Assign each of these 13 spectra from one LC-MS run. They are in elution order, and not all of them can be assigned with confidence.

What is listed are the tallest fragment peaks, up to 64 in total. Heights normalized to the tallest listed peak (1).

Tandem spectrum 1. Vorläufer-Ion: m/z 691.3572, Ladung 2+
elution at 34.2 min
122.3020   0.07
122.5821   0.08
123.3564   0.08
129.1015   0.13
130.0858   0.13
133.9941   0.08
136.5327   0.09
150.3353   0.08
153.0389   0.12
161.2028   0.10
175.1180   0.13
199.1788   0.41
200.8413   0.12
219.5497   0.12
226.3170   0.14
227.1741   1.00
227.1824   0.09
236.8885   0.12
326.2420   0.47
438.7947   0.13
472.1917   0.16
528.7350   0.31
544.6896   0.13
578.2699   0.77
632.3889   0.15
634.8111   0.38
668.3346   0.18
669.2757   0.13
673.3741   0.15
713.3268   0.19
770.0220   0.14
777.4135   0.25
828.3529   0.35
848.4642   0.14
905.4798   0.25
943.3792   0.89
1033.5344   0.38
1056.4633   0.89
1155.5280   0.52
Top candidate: ILVLDDTNH[Carbamidomethyl]ER
Chance of being right: 0.55
Not ruled out: ILVLDDTNHE[Carbamidomethyl]R [0.15]
Observed mass: 1380.700 Da
Fragment annotation (first sequence):
mz,ion
175.12,y1
199.18,a2
227.17,b2
326.24,b3
472.19,y7 2+
528.74,y8 2+
578.27,y9 2+
634.81,y10 2+
713.33,y5
828.35,y6
943.38,y7
1056.46,y8
1155.53,y9

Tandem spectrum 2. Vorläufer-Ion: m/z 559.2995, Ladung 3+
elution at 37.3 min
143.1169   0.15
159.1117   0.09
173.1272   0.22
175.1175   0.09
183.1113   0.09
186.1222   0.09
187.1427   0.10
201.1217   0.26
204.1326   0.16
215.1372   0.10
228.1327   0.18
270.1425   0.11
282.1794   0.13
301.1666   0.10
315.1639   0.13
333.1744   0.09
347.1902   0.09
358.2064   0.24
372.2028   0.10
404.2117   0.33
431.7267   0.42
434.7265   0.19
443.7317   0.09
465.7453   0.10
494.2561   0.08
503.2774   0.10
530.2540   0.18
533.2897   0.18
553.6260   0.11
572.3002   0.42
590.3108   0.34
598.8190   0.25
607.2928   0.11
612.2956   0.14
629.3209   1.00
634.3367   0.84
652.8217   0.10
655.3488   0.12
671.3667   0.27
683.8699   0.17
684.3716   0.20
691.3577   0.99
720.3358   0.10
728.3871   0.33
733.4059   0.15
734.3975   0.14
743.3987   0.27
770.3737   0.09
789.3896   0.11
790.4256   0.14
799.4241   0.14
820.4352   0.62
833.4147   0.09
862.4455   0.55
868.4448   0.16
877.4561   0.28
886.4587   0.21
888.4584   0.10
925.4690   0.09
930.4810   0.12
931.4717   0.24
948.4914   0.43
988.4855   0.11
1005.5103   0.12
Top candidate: TKENVVQSVTSVAEK[Carbamidomethyl]
Chance of being right: 0.75
Observed mass: 1674.877 Da
Fragment annotation:
mz,ion
186.12,y1-H2O
204.13,y1
315.16,y2-H2O
333.17,y2
404.21,y3
434.73,b8-H2O 2+
443.73,b8 2+
494.26,y9-H2O 2+
503.28,y4
553.63,precursor-NH3 3+
572.30,b5
590.31,y5
671.37,b6
691.36,y6
790.43,y7
799.42,b7
868.44,b8-H2O
877.46,y8
886.46,b8
988.49,y9-NH3
1005.51,y9

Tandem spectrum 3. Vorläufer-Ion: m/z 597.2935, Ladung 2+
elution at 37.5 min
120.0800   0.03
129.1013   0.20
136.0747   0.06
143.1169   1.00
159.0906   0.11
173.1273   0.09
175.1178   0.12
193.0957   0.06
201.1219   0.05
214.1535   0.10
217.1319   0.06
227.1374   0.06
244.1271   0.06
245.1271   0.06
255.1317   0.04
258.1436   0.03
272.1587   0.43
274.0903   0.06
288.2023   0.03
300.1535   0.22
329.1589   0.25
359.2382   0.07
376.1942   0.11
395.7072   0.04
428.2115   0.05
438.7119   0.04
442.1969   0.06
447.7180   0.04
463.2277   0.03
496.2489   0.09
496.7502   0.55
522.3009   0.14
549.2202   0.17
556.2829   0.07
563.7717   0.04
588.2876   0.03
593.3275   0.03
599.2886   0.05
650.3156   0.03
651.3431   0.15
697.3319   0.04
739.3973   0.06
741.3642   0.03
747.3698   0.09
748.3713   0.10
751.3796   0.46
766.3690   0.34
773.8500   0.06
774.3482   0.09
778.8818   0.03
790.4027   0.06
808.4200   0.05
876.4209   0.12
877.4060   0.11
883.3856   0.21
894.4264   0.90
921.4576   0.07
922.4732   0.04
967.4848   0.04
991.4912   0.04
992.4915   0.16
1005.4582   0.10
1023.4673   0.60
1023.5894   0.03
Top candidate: [Carbamidomethyl]-LEQDEYALR
Chance of being right: 0.70
Observed mass: 1192.572 Da
Fragment annotation:
mz,ion
136.07,Y immonium
143.12,a1
175.12,y1
272.16,a2
288.20,y2
300.15,b2
359.24,y3
428.21,b3
438.71,y7-H2O 2+
447.72,y7 2+
522.30,y4
588.29,precursor-H2O 2+
651.34,y5
766.37,y6
876.42,y7-H2O
877.41,y7-NH3
894.43,y7
1005.46,y8-H2O
1023.47,y8

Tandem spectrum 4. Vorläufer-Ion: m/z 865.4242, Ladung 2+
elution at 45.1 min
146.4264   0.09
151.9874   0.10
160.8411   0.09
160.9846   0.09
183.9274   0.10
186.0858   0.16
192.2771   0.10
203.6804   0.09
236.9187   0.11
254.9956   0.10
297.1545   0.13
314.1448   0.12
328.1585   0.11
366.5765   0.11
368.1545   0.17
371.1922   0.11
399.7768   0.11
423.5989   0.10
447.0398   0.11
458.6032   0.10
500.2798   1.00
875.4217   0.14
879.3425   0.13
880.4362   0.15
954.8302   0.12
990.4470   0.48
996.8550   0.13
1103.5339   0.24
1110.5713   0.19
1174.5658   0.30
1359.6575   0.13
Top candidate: not identified
Observed mass: 1728.834 Da

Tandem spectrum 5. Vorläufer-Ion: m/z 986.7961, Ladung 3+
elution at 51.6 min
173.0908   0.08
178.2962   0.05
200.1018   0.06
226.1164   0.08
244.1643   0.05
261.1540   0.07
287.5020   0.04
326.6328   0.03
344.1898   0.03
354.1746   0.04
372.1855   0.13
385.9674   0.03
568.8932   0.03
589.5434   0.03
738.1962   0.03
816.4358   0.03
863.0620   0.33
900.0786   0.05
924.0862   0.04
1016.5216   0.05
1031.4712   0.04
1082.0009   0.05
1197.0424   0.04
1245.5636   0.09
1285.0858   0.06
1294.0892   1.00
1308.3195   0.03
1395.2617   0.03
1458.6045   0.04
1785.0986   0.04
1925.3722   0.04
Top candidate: ATAQPPTETGESSQAEEN[Deamidated]IEAVDETKPK
Chance of being right: 0.65
Not ruled out: ATAQPPTETGESSQ[Deamidated]AEENIEAVDETKPK [0.20]
Observed mass: 2957.366 Da
Fragment annotation (first sequence):
mz,ion
173.09,b2
200.10,internal-AQ
226.12,b3-H2O
244.16,y2
344.19,a4
354.17,b4-H2O
372.19,b4
816.44,y7
1016.52,y9
1031.47,y19 2+
1082.00,y20 2+
1197.04,y22 2+
1245.56,y23 2+
1285.09,y24-H2O 2+
1294.09,y24 2+

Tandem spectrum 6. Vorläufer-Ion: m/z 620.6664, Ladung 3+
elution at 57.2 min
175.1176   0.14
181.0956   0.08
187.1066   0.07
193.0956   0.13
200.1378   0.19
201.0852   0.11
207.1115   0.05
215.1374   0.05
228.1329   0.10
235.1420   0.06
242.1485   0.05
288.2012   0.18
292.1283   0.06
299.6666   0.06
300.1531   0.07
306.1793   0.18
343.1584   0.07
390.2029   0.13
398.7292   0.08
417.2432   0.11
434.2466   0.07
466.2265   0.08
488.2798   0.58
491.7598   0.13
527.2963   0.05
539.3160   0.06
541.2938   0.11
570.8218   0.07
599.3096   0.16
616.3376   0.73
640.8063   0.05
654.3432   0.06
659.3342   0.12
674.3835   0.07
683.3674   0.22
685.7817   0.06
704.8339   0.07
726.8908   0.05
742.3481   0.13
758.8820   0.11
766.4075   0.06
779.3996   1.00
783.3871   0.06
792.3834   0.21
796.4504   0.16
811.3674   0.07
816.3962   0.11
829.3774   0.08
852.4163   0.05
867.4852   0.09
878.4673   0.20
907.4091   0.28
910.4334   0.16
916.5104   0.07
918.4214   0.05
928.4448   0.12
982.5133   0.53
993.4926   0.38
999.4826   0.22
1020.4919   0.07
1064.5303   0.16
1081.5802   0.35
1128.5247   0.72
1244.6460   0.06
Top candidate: AKEPTK[Formyl]LADVYQAELR
Chance of being right: 0.90
Monoisotopic mass: 1858.9789 Da
Share of listed intensity explained: 61%
Cleavages seen: 12 of 15
Observed mass: 1858.977 Da
Order taken from the database: A1-K2, P4-K6
Fragment annotation:
mz,ion
175.12,y1
200.14,b2
201.09,internal-AE
288.20,y2
292.13,internal-YQ
299.67,y5-H2O 2+
300.15,internal-LAD
390.20,y6 2+
398.73,b7 2+
417.24,y3
434.25,b8 2+
488.28,y4
491.76,b9 2+
539.32,internal-PTK[Formyl]LA
541.29,b10 2+
599.31,y5-NH3
616.34,y5
654.34,internal-PTK[Formyl]LAD
683.37,b6
766.41,y13 2+
779.40,y6
796.45,b7
867.49,b8
878.47,y7
982.51,b9
993.49,y8
1064.53,y9
1081.58,b10
1244.65,b11

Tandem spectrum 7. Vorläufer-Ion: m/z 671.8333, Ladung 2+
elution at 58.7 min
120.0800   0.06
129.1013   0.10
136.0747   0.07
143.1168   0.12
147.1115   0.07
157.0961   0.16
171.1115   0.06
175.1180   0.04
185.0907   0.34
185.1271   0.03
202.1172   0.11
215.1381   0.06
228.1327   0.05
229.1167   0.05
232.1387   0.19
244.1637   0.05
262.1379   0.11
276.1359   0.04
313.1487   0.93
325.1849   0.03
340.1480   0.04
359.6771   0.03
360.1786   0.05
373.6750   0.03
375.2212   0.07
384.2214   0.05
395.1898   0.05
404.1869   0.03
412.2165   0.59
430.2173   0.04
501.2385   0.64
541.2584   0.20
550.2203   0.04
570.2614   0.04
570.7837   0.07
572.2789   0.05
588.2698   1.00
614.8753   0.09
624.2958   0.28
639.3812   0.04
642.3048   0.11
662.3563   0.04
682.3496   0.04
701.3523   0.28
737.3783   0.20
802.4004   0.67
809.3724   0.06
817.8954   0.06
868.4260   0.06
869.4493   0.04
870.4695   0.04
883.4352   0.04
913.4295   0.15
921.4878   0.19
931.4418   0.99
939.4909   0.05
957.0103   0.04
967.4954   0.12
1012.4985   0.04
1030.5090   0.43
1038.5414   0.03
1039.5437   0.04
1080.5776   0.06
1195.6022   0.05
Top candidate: [Formyl]-GVQVETISPGDGR
Chance of being right: 0.90
Monoisotopic mass: 1341.6525 Da
Share of listed intensity explained: 77%
Cleavages seen: 10 of 12
Observed mass: 1341.652 Da
Order taken from the database: G1-V2, G10-D11
Fragment annotation:
mz,ion
157.10,a2
175.12,y1
185.09,b2
215.14,internal-TI
228.13,internal-VQ
229.12,internal-VE
232.14,y2
313.15,b3
384.22,a4
395.19,b4-NH3
404.19,y4
412.22,b4
501.24,y5
541.26,b5
570.26,y6-H2O
570.78,y11-H2O 2+
588.27,y6
624.30,b6-H2O
642.30,b6
701.35,y7
737.38,b7-H2O
802.40,y8
913.43,y9-H2O
931.44,y9
1012.50,y10-H2O
1030.51,y10

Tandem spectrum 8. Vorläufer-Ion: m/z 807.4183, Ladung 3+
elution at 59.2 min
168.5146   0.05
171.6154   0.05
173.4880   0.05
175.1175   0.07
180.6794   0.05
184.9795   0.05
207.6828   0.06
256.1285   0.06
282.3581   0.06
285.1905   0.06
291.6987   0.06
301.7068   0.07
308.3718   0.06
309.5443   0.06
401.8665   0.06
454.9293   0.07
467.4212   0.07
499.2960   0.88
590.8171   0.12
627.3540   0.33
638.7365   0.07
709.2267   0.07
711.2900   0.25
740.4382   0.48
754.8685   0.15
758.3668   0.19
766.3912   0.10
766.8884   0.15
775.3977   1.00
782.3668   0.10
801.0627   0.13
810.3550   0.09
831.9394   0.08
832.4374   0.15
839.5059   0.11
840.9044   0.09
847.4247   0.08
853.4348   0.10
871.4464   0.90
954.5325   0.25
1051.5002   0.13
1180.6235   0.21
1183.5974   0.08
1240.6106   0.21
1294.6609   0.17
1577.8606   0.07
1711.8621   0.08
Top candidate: [Carbamidomethyl]-VKEESQLPGTGGPEDVLQPVQR
Chance of being right: 0.50
Not ruled out: VK[Carbamidomethyl]EESQLPGTGGPEDVLQPVQR [0.15]
Observed mass: 2419.233 Da
Fragment annotation (first sequence):
mz,ion
175.12,y1
256.13,internal-PGT
285.19,b2
499.30,y4
590.82,y10 2+
627.35,y5
740.44,y6
758.37,b6
766.39,y15-H2O 2+
766.89,y15-NH3 2+
775.40,y15 2+
782.37,b15-H2O 2+
831.94,y16 2+
832.44,y16 2+ M+1
839.51,y7
840.90,b16 2+
853.43,b7-H2O
871.45,b7
954.53,y8
1180.62,y10
1183.60,b11
1240.61,b12
1294.66,y12

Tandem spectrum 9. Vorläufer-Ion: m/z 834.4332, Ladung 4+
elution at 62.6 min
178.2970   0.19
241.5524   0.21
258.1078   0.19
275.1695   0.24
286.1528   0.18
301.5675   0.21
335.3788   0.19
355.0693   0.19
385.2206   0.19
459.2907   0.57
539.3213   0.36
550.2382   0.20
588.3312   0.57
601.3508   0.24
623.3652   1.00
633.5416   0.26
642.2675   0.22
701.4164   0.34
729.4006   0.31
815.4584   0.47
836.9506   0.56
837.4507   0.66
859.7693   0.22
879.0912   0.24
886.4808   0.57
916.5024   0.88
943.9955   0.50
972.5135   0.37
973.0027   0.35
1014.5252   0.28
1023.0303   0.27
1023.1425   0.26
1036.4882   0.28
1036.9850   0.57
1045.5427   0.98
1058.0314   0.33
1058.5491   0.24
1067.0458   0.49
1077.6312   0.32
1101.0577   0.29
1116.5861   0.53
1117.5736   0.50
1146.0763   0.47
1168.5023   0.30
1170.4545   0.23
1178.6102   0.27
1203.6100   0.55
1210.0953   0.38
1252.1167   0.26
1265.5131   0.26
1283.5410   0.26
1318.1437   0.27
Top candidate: KK[Carboxymethyl]PTPIQLNPAPDGSAVNGTSSAETNLEALQK
Chance of being right: 0.15
Not ruled out: K[Carboxymethyl]KPTPIQLNPAPDGSAVNGTSSAETNLEALQK [0.15]
Observed mass: 3333.704 Da
Fragment annotation (first sequence):
mz,ion
275.17,y2
286.15,y5-NH3 2+
459.29,y4
588.33,y5
701.42,y6
815.46,y7
837.45,b16 2+
916.50,y8
944.00,b18 2+
972.51,b19 2+
1014.53,b20-NH3 2+
1023.03,b20 2+
1036.49,y21-NH3 2+
1036.99,y21-NH3 2+ M+1
1045.54,y9
1058.03,b21-NH3 2+
1101.06,b22-H2O 2+
1116.59,y10
1203.61,y11
1210.10,b24 2+
1252.12,b25-NH3 2+

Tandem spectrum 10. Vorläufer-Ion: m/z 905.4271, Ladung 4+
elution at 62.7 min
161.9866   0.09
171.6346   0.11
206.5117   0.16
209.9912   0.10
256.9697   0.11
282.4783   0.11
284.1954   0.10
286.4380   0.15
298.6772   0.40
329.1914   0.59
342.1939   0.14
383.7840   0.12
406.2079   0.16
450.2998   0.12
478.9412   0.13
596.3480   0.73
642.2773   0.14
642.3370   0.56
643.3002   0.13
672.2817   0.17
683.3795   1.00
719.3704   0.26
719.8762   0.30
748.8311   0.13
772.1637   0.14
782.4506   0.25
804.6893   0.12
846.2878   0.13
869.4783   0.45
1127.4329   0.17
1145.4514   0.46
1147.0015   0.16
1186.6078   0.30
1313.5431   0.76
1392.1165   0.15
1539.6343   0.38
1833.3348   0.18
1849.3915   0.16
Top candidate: DKDSPETEENPAPEPRSATEPGPPGYSVSPAVPGR selected as M+1
Chance of being right: 0.85
Monoisotopic mass: 3616.6918 Da
Share of listed intensity explained: 72%
Cleavages seen: 12 of 34
Observed mass: 3617.679 Da (M+1 peak)
Order taken from the database: D1-E6, T7-N10, P11-A12, P13-E14, P15-E20, P21-G22, P24-Y26, P30-V32, P33-R35
Fragment annotation:
mz,ion
298.68,y6 2+
329.19,y3
342.19,y7 2+
406.21,internal-PGPPG
596.35,y6
642.34,y13 2+
672.28,b6
683.38,y7
719.37,y15 2+
719.88,y15 2+ M+1
782.45,y8
869.48,y9
1127.43,b10-H2O
1145.45,b10
1186.61,y12
1313.54,b12
1539.63,b14

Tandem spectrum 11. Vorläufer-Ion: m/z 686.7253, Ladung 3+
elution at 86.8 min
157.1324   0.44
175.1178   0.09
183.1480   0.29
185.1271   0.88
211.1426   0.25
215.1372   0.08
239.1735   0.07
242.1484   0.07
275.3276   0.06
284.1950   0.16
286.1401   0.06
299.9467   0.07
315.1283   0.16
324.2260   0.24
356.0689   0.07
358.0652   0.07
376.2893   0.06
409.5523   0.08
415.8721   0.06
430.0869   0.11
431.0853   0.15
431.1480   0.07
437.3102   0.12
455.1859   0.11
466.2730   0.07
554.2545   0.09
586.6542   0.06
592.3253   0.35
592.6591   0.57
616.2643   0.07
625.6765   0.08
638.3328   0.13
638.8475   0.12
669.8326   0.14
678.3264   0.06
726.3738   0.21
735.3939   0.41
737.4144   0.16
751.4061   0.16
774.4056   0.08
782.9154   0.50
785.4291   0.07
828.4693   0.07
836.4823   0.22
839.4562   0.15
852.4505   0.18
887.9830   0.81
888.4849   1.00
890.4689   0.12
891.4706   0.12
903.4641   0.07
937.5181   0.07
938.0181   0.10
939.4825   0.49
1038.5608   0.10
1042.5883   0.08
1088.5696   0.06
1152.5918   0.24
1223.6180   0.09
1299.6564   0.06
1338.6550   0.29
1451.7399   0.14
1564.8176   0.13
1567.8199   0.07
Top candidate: AIVPILLDANVSTYDK[Carbamidomethyl]IR
Chance of being right: 0.40
Not ruled out: AIVPILLDANVSTYD[Carbamidomethyl]KIR [0.35]
Observed mass: 2057.154 Da
Fragment annotation (first sequence):
mz,ion
157.13,a2
175.12,y1
183.15,internal-PI-CO
185.13,b2
211.14,internal-PI
284.20,b3
324.23,internal-PIL
437.31,internal-PILL
592.33,y15 3+
592.66,y15 3+ M+1
669.83,y11 2+
726.37,y12 2+
751.41,y5
774.41,y13-NH3 2+
782.92,y13 2+
839.46,y14 2+
852.45,y6
887.98,y15 2+
888.48,y15 2+ M+1
937.52,y16 2+
938.02,y16 2+ M+1
939.48,y7
1038.56,y8
1152.59,y9
1338.66,y11
1451.74,y12
1564.82,y13
1567.82,b15-H2O

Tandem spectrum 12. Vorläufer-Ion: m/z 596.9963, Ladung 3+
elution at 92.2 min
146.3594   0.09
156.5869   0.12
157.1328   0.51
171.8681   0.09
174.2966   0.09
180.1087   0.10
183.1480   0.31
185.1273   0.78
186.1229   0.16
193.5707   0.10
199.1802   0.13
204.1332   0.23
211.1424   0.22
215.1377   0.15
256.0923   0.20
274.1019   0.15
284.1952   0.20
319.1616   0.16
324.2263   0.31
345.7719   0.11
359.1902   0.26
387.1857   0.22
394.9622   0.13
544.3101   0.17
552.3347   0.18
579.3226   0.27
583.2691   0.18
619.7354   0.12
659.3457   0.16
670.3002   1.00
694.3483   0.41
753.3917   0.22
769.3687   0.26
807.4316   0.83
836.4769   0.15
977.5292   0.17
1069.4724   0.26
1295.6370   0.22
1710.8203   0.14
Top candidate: AIVPILLDANVSTYDK[Carbamidomethyl]
Chance of being right: 0.70
Observed mass: 1787.967 Da
Fragment annotation:
mz,ion
157.13,a2
183.15,internal-PI-CO
185.13,b2
186.12,y1-H2O
204.13,y1
211.14,internal-PI
284.20,b3
319.16,y2
324.23,internal-PIL
552.33,internal-PILLD
583.27,y4
670.30,y5
753.39,y13 2+
769.37,y6
1069.47,y9
1295.64,y11

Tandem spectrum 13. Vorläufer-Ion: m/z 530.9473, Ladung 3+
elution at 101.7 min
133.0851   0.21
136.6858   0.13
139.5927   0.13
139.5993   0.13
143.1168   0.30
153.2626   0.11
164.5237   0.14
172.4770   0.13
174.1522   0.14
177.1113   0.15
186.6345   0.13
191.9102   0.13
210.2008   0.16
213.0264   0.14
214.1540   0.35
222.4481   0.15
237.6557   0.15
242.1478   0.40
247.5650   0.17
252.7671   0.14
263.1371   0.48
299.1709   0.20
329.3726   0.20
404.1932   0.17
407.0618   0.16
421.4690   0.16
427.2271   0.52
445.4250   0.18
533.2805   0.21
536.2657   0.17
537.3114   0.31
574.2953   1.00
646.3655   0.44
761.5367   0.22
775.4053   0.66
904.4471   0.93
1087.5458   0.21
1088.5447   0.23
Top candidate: [Carbamidomethyl]-LAGQFLEELRNPF
Chance of being right: 0.75
Observed mass: 1589.820 Da
Fragment annotation:
mz,ion
143.12,a1
214.15,a2
242.15,b2
263.14,y2
299.17,b3
404.19,internal-AGQF
427.23,b4
533.28,y4
574.30,b5
646.37,y5
775.41,y6
904.45,y7

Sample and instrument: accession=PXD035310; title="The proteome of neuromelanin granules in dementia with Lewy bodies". Organism: Homo sapiens. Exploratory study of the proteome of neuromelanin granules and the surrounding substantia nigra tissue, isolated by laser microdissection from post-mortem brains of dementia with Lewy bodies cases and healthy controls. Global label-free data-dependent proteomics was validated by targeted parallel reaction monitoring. Proteolytic enzyme: trypsin. Instrument: Orbitrap Fusion Lumos (fragmentation by HCD).